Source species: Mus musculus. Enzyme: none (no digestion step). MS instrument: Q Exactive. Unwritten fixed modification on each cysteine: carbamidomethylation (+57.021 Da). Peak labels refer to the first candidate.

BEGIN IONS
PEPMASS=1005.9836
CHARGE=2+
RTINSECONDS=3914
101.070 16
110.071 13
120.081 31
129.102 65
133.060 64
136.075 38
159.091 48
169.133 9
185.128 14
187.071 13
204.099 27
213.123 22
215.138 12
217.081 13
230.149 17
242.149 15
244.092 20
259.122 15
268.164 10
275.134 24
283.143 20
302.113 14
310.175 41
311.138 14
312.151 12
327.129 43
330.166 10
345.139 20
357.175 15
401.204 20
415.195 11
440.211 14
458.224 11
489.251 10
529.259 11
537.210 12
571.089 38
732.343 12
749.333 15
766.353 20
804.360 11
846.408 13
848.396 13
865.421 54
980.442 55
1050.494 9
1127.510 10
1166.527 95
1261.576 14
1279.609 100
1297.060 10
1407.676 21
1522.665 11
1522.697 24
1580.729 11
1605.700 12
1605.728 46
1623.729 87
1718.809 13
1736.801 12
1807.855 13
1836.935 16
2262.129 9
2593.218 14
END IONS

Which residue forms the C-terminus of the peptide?
N = asparagine.

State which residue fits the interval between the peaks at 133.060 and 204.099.
With a residue mass of 71.037, alanine (A) matches the gap of 71.039.

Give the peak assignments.
- y1 +N, 133.060
- y2 +A, 204.099
- y3 +A, 275.134
- y7, 732.343
- b2 +TK, 230.149
- b4 +VC, 489.251
- b6 +NY, 766.353
- b7 +V, 865.421
- b8 +D, 980.442
- b9 +W, 1166.527
- b10 +I, 1279.609
- b11 +Q, 1407.676
- b12 +D, 1522.697
- b13 +T, 1623.729
- b14 +I, 1736.801
- b15 +A, 1807.855
- y2-NH3, 187.071
- b2-NH3, 213.123
- b6-NH3, 749.333
- b7-NH3, 848.396
- b13-H2O, 1605.728
- b14-H2O, 1718.809
- int(IA), 185.128
- int(TI), 215.138
- int(DT), 217.081
- int(IQ), 242.149
- int(QD), 244.092
- int(DW), 302.113
- int(QDT-H2O), 327.129
- int(DTI), 330.166
- int(QDT), 345.139
- int(IQD), 357.175
- int(DTIA), 401.204
- int(DWI), 415.195
- int(IQDT), 458.224
- int(VCNY), 537.210
- immonium Q, 101.070
- immonium Y, 136.075
- immonium W, 159.091

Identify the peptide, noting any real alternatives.
TKVCNYVDWIQDTIAAN
Probability correct: 98%
Competing matches: none found